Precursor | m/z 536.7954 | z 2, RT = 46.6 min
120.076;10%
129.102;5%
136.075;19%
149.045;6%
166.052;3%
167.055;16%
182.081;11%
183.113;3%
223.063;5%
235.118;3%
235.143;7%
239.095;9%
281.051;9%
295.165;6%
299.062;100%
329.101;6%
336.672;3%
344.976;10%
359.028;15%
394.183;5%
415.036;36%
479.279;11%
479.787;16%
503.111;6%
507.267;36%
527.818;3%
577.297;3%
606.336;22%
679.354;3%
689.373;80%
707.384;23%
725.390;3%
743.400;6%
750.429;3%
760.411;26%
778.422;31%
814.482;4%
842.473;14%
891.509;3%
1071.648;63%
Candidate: HAANIVTAIY 99%
Precursor error: +4.6 ppm
Explained intensity: 41%
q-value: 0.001
Taxon: Homo sapiens
Precursor neutral mass: 1071.576 Da
Residues whose order the peaks leave open: H1-N4
Annotation:
120.076;10% [?]
129.102;5% [?]
136.075;19% [imm(Y)]
149.045;6% [?]
166.052;3% [?]
167.055;16% [?]
182.081;11% [y1]
183.113;3% [?]
223.063;5% [?]
235.118;3% [?]
235.143;7% [?]
239.095;9% [?]
281.051;9% [?]
295.165;6% [y2]
299.062;100% [?]
329.101;6% [?]
336.672;3% [?]
344.976;10% [?]
359.028;15% [?]
394.183;5% [b4]
415.036;36% [?]
479.279;11% [?]
479.787;16% [?]
503.111;6% [?]
507.267;36% [b5]
527.818;3% [?]
577.297;3% [?]
606.336;22% [b6]
679.354;3% [?]
689.373;80% [b7-H2O]
707.384;23% [b7]
725.390;3% [?]
743.400;6% [?]
750.429;3% [a8]
760.411;26% [b8-H2O]
778.422;31% [b8]
814.482;4% [?]
842.473;14% [?]
891.509;3% [b9]
1071.648;63% [?]

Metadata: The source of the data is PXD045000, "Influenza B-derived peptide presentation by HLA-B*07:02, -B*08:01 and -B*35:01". The sample under study is from Homo sapiens. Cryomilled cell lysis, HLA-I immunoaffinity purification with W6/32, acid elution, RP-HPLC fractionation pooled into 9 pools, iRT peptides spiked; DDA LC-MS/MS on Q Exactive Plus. The sample: strain: C1R.B*35:01; material: B-lymphoblastoid cells; genotype: transfected with HLA-B*35:01; treatment: uninfected; extract: HLA class I peptides immunopurified with W6/32 antibody; fraction: pool 1. The samples were not digested with a protease.